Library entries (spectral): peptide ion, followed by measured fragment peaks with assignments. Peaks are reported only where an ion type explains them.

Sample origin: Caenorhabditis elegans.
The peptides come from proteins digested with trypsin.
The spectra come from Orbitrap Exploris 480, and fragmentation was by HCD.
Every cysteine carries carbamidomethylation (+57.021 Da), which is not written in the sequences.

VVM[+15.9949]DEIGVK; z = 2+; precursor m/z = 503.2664
129.10 48 y1-H2O+
130.09 20 y1-NH3+
147.11 62 y1+
171.15 100 a2+
199.14 26 b2+
303.20 13 y3+
346.18 5 b3+
416.28 11 y4+
421.73 9 y8-CH4SO++
453.73 20 y8++
545.33 8 y5+
660.36 19 y6+
743.39 44 y7-CH4SO+
807.39 68 y7+
906.45 11 y8+
Estimated probability: 0.99